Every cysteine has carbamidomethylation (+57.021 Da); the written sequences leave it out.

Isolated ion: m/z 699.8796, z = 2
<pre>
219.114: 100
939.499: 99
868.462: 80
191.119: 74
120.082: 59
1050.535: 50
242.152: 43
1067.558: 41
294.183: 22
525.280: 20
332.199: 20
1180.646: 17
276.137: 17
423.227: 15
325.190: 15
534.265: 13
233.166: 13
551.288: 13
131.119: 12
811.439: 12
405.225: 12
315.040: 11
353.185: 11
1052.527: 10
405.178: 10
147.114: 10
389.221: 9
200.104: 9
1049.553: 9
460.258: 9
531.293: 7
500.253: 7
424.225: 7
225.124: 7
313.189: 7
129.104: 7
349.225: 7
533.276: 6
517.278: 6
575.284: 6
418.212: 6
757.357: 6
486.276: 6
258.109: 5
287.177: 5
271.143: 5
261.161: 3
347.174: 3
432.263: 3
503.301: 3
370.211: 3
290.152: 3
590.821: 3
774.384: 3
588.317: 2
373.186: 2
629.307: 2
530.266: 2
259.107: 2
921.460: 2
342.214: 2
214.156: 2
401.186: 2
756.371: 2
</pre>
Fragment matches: b2 (219.114); y8 (939.499); y7 (868.462); a2 (191.119); F immonium (120.082); y9-17 (1050.535); int IQ (242.152); y9 (1067.558); y2 (294.183); y9-18(2+) (525.280); b3 (332.199); y10 (1180.646); int FQ (276.137); y3 (423.227); y4-17 (534.265); int FI-28 (233.166); y4 (551.288); y6 (811.439); int FQE (405.178); y1 (147.114); int FIQ (389.221); int QA (200.104); y9-18 (1049.553); b4 (460.258); b5 (531.293); int IQA (313.189); y1-18 (129.104); y4-18 (533.276); int QE (258.109); int FI (261.161); a4 (432.263); a5 (503.301); int IQAG (370.211); y10(2+) (590.821); b6 (588.317); int IQ-28 (214.156)
Potential peptides:
* AFIQAGIFQEFK (secure)
Calculated mass: 1397.7343 Da
Precursor error: +7.4 ppm
Matched intensity: 83%
Cleavages seen: 9 of 11
From protein: Cell cycle checkpoint protein RAD1 (RAD1, O60671)
Precursor neutral mass: 1397.745 Da
Order not shown by the fragments: A1-F2, I7-F8

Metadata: Source species: Homo sapiens. Which fragmentation method? HCD.